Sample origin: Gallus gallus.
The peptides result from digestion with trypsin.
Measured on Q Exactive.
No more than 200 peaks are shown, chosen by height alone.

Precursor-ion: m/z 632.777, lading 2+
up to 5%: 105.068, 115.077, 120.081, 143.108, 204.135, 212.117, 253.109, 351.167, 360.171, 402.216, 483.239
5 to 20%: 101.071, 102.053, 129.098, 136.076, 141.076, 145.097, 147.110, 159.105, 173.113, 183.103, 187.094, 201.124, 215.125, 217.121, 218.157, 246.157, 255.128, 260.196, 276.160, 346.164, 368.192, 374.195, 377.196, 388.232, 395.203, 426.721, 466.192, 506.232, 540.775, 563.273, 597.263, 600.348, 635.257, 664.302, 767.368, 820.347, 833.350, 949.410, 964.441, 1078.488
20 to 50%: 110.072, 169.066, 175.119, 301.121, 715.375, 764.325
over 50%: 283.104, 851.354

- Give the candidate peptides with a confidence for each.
  EGNLSEEEMAR (99%)

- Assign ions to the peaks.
  851.354 is y(7); 283.104 is b(3)-H2O; 764.325 is y(6); 175.119 is y(1); 964.441 is y(8); 377.196 is y(3); 102.053 is a(1); 1078.488 is y(9); 246.157 is y(2); 833.350 is y(7)-H2O; 360.171 is y(3)-NH3

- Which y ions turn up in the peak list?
  y1, y2, y3, y6, y7, y8 and y9.

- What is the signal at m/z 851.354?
  The peak at m/z 851.354 is y(7): the last 7 residues (SEEEMAR), charge 1+.

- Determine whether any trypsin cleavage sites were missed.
  Missed cleavages: none.

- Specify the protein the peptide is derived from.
  Trifunctional purine biosynthetic protein adenosine-3 (GART, P21872), residues 718 to 728; the same sequence is also encoded elsewhere (other genes: 2).